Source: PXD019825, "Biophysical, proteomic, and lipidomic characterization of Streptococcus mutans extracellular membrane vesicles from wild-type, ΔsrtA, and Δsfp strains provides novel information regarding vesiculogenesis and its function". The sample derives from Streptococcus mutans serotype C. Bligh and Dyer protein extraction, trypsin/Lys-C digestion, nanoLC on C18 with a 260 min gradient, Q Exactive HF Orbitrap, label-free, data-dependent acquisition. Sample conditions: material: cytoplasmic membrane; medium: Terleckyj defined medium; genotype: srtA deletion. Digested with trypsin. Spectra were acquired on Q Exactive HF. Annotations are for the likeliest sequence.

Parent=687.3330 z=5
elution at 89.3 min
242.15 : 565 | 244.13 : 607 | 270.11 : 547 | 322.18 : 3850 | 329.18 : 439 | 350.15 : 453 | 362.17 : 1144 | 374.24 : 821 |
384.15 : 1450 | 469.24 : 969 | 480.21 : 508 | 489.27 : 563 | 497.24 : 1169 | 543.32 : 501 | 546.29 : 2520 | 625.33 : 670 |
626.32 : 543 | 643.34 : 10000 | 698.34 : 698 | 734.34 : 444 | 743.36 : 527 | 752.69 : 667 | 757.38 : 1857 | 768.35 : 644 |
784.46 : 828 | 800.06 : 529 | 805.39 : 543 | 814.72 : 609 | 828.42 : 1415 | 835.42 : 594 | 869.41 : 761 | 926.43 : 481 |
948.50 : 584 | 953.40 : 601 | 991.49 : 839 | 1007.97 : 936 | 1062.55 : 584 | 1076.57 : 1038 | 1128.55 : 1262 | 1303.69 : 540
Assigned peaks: 374.24 is y3 | 489.27 is y4 | 546.29 is y5 | 643.34 is y6 | 322.18 is y6^2+ | 757.38 is y7 | 828.42 is y8 | 991.49 is y9 | 242.15 is b3 | 329.18 is b4 | 784.46 is b8 | 1076.57 is b10 | 1303.69 is b12 | 698.34 is b19^3+ | 1128.55 is b20^2+ | 752.69 is b20^3+ | 814.72 is b21^3+ | 625.33 is y6-H2O | 626.32 is y6-NH3 | 244.13 is internal DK | 270.11 is internal PGD | 350.15 is internal YW | 384.15 is internal NPGD | 497.24 is internal PGDNI
Candidate: AGISVDKLYELNPEHMTHGYWYANPGDNIK [90%]
Backbone bonds with an ion: 14 of 29 | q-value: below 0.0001